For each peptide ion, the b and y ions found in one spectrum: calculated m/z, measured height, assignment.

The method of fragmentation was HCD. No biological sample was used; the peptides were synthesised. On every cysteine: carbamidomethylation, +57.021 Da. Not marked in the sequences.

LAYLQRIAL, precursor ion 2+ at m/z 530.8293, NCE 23
m=132.10 i=10 (y1); m=185.13 i=51 (b2); m=203.14 i=25 (y2); m=300.70 i=1 (y5++); m=316.22 i=3 (y3)
m=348.19 i=36 (b3); m=357.24 i=2 (y6++); m=373.22 i=21 (b6++); m=429.76 i=21 (b7++); m=438.77 i=63 (y7++)
m=461.28 i=10 (b4); m=465.28 i=37 (b8++); m=472.32 i=18 (y4); m=474.29 i=6 (y8++); m=589.33 i=4 (b5)
m=600.38 i=66 (y5); m=713.47 i=57 (y6); m=745.44 i=23 (b6); m=858.52 i=31 (b7); m=876.53 i=100 (y7)
m=929.56 i=14 (b8); m=947.57 i=26 (y8)

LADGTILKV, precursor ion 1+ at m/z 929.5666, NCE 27
m=246.18 i=23 (y2); m=359.27 i=39 (y3); m=458.22 i=44 (b5); m=472.35 i=31 (y4); m=571.31 i=100 (b6)
m=630.42 i=65 (y6); m=684.39 i=58 (b7); m=745.45 i=23 (y7); m=812.49 i=49 (b8)

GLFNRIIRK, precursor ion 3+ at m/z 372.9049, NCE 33
m=147.11 i=89 (y1); m=171.11 i=12 (b2); m=400.27 i=21 (y6++); m=416.30 i=7 (y3); m=473.80 i=100 (y7++)
m=529.38 i=6 (y4)

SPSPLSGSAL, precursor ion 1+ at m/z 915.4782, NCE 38
m=132.10 i=4 (y1); m=185.09 i=100 (b2); m=203.14 i=11 (y2); m=272.12 i=48 (b3); m=290.17 i=3 (y3)
m=347.19 i=1 (y4); m=369.18 i=33 (b4); m=434.22 i=10 (y5); m=482.26 i=16 (b5); m=547.31 i=3 (y6)
m=569.29 i=4 (b6); m=644.36 i=29 (y7); m=713.35 i=3 (b8); m=731.39 i=1 (y8); m=784.38 i=1 (b9)
m=828.45 i=1 (y9)

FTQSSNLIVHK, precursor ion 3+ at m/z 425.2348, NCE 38
m=147.11 i=30 (y1); m=249.12 i=11 (b2); m=284.17 i=100 (y2); m=377.18 i=5 (b3); m=383.24 i=52 (y3)
m=496.32 i=34 (y4); m=609.41 i=10 (y5); m=723.45 i=5 (y6); m=897.52 i=8 (y8)

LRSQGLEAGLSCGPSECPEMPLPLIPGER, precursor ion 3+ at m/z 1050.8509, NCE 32
m=175.12 i=9 (y1); m=270.19 i=3 (b2); m=304.16 i=1 (y2); m=357.22 i=1 (b3); m=361.18 i=1 (y3)
m=391.23 i=8 (y7++); m=458.24 i=100 (y4); m=485.28 i=4 (b4); m=496.30 i=1 (y9++); m=542.30 i=2 (b5)
m=561.82 i=2 (y10++); m=571.32 i=12 (y5); m=655.39 i=7 (b6); m=665.33 i=1 (b13++); m=674.87 i=2 (y12++)
m=684.40 i=4 (y6); m=754.88 i=1 (y13++); m=781.46 i=43 (y7); m=784.43 i=14 (b7); m=821.90 i=2 (b16++)
m=855.47 i=10 (b8); m=894.54 i=4 (y8); m=901.91 i=3 (b17++); m=912.49 i=8 (b9); m=991.59 i=62 (y9)
m=1014.96 i=4 (b19++); m=1025.57 i=15 (b10); m=1112.61 i=8 (b11); m=1122.63 i=9 (y10); m=1251.68 i=3 (y11)
m=1272.64 i=8 (b12); m=1329.66 i=9 (b13); m=1333.63 i=2 (y25++); m=1348.73 i=28 (y12); m=1508.76 i=6 (y13)
m=1513.74 i=2 (b15); m=1642.79 i=6 (b16); m=1802.82 i=4 (b17)

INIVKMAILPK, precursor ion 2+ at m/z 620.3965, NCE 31
m=147.11 i=9 (y1); m=228.13 i=72 (b2); m=244.17 i=100 (y2); m=341.22 i=35 (b3); m=357.25 i=13 (y3)
m=400.76 i=4 (y7++); m=440.29 i=8 (b4); m=442.28 i=1 (b8++); m=450.29 i=3 (y8++); m=470.33 i=3 (y4)
m=506.83 i=17 (y9++); m=541.37 i=6 (y5); m=563.85 i=34 (y10++); m=568.38 i=2 (b5); m=672.41 i=18 (y6)
m=699.42 i=6 (b6); m=770.46 i=14 (b7); m=800.51 i=33 (y7); m=883.54 i=26 (b8); m=899.57 i=38 (y8)
m=996.63 i=21 (b9); m=1012.66 i=16 (y9); m=1126.70 i=3 (y10)

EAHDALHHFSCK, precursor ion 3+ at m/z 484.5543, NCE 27
m=147.11 i=6 (y1); m=201.09 i=3 (b2); m=307.14 i=6 (y2); m=338.15 i=8 (b3); m=339.66 i=100 (y5++)
m=387.68 i=4 (b7++); m=394.18 i=13 (y3); m=408.18 i=15 (y6++); m=453.17 i=3 (b4); m=456.21 i=7 (b8++)
m=464.73 i=5 (y7++); m=500.25 i=19 (y8++); m=524.21 i=6 (b5); m=529.74 i=2 (b9++); m=541.24 i=40 (y4)
m=557.76 i=54 (y9++); m=573.26 i=3 (b10++); m=626.29 i=40 (y10++); m=637.29 i=12 (b6); m=653.28 i=11 (b11++)
m=661.81 i=6 (y11++); m=678.30 i=25 (y5); m=774.35 i=13 (b7); m=815.36 i=3 (y6); m=928.45 i=1 (y7)
m=999.48 i=1 (y8); m=1114.51 i=1 (y9)

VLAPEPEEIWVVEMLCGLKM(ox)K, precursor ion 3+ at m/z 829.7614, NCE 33
m=147.11 i=5 (y1); m=213.16 i=100 (b2); m=284.20 i=21 (b3); m=294.15 i=9 (y2); m=381.25 i=4 (b4)
m=422.24 i=7 (y3); m=563.28 i=4 (y9++); m=592.35 i=8 (y5); m=752.38 i=15 (y6); m=755.38 i=13 (y12++)
m=811.93 i=7 (y13++); m=865.46 i=11 (y7); m=876.45 i=5 (y14++); m=989.50 i=82 (y16++); m=996.50 i=9 (y8)
m=1054.02 i=10 (y17++); m=1102.54 i=20 (y18++); m=1125.55 i=19 (y9); m=1138.06 i=12 (y19++); m=1224.61 i=22 (y10)
m=1323.68 i=11 (y11); m=1509.76 i=15 (y12); m=1622.81 i=4 (b14); m=1622.85 i=4 (y13)

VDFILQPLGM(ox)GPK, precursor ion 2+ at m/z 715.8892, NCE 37
m=147.11 i=2 (y1); m=215.10 i=53 (b2); m=244.17 i=10 (y2); m=301.19 i=29 (y3); m=309.67 i=1 (y6++)
m=362.17 i=100 (b3); m=475.26 i=14 (b4); m=505.24 i=23 (y5); m=588.34 i=3 (b5); m=618.33 i=7 (y6)
m=715.38 i=96 (y7); m=716.40 i=31 (b6); m=843.44 i=7 (y8); m=956.52 i=20 (y9); m=1069.61 i=2 (y10)
m=1216.68 i=1 (y11); m=1331.70 i=1 (y12)

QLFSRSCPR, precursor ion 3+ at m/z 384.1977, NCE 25
m=136.59 i=1 (y2++); m=175.12 i=3 (y1); m=242.15 i=1 (b2); m=260.12 i=1 (y4++); m=272.17 i=5 (y2)
m=338.17 i=5 (y5++); m=381.69 i=60 (y6++); m=389.22 i=1 (b3); m=432.20 i=2 (y3); m=440.21 i=1 (b7++)
m=455.22 i=100 (y7++); m=488.74 i=1 (b8++); m=511.76 i=11 (y8++); m=519.23 i=4 (y4)